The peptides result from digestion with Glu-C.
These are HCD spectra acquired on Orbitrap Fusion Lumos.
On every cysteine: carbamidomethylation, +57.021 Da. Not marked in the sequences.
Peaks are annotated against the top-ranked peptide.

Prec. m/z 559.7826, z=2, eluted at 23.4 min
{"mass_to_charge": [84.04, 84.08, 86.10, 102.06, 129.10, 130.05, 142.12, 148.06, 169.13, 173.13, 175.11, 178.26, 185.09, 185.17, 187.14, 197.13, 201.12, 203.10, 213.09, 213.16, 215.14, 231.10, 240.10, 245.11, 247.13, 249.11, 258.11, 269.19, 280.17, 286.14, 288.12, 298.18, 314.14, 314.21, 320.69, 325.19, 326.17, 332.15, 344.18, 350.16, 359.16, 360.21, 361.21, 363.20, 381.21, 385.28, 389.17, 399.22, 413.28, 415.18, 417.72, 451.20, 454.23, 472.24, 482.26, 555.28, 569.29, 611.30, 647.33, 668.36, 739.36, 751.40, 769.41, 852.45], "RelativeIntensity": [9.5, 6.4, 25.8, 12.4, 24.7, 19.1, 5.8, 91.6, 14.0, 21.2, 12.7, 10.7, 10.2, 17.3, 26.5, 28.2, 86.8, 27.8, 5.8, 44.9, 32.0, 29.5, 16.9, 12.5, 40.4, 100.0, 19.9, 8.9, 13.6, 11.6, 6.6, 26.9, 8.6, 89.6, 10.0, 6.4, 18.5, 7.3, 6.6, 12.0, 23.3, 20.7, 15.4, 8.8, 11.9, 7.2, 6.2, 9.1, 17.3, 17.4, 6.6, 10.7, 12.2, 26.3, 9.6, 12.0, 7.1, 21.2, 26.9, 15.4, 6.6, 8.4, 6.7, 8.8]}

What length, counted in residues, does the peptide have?
The peptide has 10 residues.

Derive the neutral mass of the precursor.
Applying (m/z − 1.00728) × 2 yields 1117.551 Da.

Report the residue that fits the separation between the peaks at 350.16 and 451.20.
They sit 101.04 apart, and that matches threonine (T) (residue mass 101.05).

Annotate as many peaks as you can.
y(1)+ 148.06 | y(2)+ 249.11 | y(3)+ 350.16 | y(4)+ 451.20 | y(6)+ 647.33 | b(2)+ 215.14 | b(3)+ 344.18 | b(4)+ 472.24 | b(5)+ 569.29 | b(6)+ 668.36 | b(7)+ 769.41 | y(1)-H2O+ 130.05 | y(2)-H2O+ 231.10 | y(3)-H2O+ 332.15 | b(2)-H2O+ 197.13 | b(3)-H2O+ 326.17 | b(4)-H2O+ 454.23 | b(7)-H2O+ 751.40 | b(8)-H2O+ 852.45 | a(2)+ 187.14 | internal VT-CO 173.13 | internal TT-CO 175.11 | internal TT-H2O 185.09 | internal VT 201.12 | internal TT 203.10 | internal EQ-H2O 240.10 | internal EQ 258.11 | internal PVT-H2O 280.17 | internal PVT 298.18 | internal QPV 325.19 | internal TEQ 359.16 | internal PVTT 399.22 | imm(E-H2O) 84.04 | imm(L/I) 86.10 | imm(E) 102.06

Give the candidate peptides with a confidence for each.
LTEQPVTTTE
Assignment confidence: almost certain, 99%

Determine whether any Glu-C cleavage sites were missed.
Missed cleavages: 1; C-terminal to E3.

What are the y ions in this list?
y1, y2, y3, y4 and y6.

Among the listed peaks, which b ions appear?
b2, b3, b4, b5, b6 and b7.

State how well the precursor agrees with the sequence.
The calculated m/z comes out at 559.7824, for an error of +0.3 ppm.